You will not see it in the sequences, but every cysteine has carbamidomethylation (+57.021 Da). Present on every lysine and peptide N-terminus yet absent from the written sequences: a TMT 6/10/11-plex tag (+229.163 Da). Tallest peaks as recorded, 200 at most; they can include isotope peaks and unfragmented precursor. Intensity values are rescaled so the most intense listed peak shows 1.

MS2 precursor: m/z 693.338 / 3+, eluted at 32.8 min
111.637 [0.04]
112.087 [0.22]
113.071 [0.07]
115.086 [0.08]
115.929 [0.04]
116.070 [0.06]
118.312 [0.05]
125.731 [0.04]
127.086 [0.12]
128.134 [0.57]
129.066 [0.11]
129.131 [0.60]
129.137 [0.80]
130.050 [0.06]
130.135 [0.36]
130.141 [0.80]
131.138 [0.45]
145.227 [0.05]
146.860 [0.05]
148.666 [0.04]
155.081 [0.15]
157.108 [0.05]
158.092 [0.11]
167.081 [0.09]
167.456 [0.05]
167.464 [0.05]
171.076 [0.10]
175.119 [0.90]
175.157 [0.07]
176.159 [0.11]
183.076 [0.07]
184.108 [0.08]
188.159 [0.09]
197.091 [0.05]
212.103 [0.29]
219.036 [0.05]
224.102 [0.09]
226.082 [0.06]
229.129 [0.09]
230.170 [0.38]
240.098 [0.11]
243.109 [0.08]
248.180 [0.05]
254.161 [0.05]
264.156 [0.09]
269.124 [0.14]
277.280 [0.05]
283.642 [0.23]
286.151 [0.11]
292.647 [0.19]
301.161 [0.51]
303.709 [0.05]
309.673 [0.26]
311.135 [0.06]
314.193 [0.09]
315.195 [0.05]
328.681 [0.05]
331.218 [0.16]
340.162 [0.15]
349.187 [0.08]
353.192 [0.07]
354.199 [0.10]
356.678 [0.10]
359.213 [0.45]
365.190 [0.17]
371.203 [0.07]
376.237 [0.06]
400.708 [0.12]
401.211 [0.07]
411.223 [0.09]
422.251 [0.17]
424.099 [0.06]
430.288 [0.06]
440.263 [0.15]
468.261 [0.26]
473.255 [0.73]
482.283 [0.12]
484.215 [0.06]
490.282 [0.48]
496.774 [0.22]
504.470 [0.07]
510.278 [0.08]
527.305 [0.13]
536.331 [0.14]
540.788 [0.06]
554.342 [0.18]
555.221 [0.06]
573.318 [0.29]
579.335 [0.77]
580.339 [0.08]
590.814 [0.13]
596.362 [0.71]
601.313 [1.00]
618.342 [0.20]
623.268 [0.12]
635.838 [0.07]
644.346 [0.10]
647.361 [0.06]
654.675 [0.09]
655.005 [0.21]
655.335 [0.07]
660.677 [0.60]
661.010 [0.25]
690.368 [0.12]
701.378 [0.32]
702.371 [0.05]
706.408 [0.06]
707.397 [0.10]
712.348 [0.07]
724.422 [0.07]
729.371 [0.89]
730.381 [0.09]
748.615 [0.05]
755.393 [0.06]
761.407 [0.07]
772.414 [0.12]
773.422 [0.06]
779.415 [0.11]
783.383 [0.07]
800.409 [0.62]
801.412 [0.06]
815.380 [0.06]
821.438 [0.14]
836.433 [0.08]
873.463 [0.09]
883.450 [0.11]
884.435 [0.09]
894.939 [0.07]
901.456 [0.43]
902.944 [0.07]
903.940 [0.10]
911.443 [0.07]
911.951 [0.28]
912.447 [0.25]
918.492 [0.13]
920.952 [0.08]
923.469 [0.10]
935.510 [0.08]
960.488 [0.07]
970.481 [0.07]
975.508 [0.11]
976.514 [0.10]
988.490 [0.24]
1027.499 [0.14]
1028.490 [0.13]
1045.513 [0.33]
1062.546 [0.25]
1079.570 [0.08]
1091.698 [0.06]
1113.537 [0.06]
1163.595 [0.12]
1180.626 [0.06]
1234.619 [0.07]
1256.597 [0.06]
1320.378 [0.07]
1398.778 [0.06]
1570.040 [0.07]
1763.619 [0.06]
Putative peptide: ENQQATSGPNQPS[Phospho]VRR
Match confidence: firm
Lower-ranked matches: -
Modified residues: phosphorylation on S13 | Cleavages seen: 12 of 15 | Organism: Homo sapiens | Neutral mass: 2076.992 Da
Ions assigned: 175.119 y1 | 331.218 y2 | 430.288 y3 | 359.213 b1 | 473.255 b2 | 601.313 b3 | 729.371 b4 | 800.409 b5 | 901.456 b6 | 988.490 b7 | 1045.513 b8 | 1256.597 b10 | 157.108 y1-H2O | 158.092 y1-NH3 | 314.193 y2-NH3 | 596.362 y5-H3PO4 | 724.422 y6-H3PO4 | 935.510 y8-H3PO4 | 468.261 y8-H3PO4++ | 496.774 y9-H3PO4++ | 1079.570 y10-H3PO4 | 1180.626 y11-H3PO4 | 590.814 y11-H3PO4++ | 712.348 b4-NH3 | 783.383 b5-NH3 | 883.450 b6-H2O | 884.435 b6-NH3 | 970.481 b7-H2O | 1027.499 b8-H2O | 1028.490 b8-NH3 | 573.318 a3 | 701.378 a4 | 772.414 a5 | 873.463 a6 | 960.488 a7 | 660.677 parent-H3PO4+++ | 127.086 int(GP-CO) | 155.081 int(GP) | 184.108 int(PN-CO) | 212.103 int(PN) | 243.109 int(NQ) | 269.124 int(GPN) | 340.162 int(PNQ) | 112.087 imm. R-NH3 | 230.170 tag ion | 128.134 reporter | 129.131 reporter | 129.137 reporter | 130.135 reporter | 130.141 reporter | 131.138 reporter | 661.010 parent-H3PO4+++ isotope | 730.381 b4 isotope | 773.422 a5 isotope | 801.412 b5 isotope

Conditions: Sampled organism(s): Homo sapiens. Protease used: trypsin. Instrument for these spectra: Q Exactive.